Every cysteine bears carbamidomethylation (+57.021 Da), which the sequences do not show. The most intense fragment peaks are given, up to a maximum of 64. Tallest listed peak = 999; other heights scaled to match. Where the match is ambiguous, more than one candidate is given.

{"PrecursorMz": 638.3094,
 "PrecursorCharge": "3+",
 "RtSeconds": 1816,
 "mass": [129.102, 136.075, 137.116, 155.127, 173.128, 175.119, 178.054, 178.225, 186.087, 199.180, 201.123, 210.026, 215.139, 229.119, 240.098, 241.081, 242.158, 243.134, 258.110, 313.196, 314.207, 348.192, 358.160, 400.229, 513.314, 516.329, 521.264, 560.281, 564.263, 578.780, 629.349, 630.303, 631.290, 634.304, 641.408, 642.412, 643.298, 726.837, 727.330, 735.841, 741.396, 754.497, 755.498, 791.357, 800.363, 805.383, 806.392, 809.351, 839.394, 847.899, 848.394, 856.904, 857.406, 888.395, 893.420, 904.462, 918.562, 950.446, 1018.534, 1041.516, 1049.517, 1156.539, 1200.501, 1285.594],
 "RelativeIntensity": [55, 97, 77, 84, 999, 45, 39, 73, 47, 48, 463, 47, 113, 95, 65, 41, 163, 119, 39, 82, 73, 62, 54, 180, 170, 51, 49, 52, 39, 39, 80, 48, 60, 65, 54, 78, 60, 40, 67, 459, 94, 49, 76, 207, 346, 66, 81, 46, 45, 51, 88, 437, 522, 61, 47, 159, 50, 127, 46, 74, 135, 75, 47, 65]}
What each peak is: 155.127 [y1] | 242.158 [y2] | 313.196 [y3] | 400.229 [y4] | 513.314 [y5] | 741.396 [y7] | 904.462 [y8] | 1041.516 [y9] | 521.264 [y9^2+] | 1156.539 [y10] | 578.780 [y10^2+] | 1285.594 [y11] | 643.298 [y11^2+] | 735.841 [y13^2+] | 800.363 [y14^2+] | 856.904 [y15^2+] | 201.123 [b2] | 314.207 [b3] | 137.116 [y1-H2O] | 726.837 [y13-H2O^2+] | 727.330 [y13-NH3^2+] | 791.357 [y14-H2O^2+] | 847.899 [y15-H2O^2+] | 848.394 [y15-NH3^2+] | 173.128 [a2] | 186.087 [internal-GQ] | 215.139 [internal-LE-CO] | 240.098 [internal-QE-H2O] | 243.134 [internal-LE] | 258.110 [internal-QE] | 136.075 [imm Y] | 857.406 [y15^2+ iso1]
Peptide call: SLLEGQEDHYNNLSASK[+8.0142]
Estimated confidence: confident
Chemical formula: C74[13C]6H125N21[15N]2O31
Theoretical neutral mass: 1911.9054 Da
Precursor mass error: +0.5 ppm
Matched intensity: 74%
Bond coverage: 13 of 16
Protein's organism: Homo sapiens
Order taken from the database: S1-L2, G5-Q6

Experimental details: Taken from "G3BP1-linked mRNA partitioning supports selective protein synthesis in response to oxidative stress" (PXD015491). Species: Homo sapiens. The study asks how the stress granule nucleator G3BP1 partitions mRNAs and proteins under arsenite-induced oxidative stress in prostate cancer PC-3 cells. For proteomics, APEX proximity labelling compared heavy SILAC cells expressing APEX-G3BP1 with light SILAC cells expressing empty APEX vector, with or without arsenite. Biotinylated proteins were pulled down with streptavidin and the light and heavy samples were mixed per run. The digest was prepared with trypsin. Acquisition details: instrument Orbitrap Fusion Lumos, fragmentation HCD.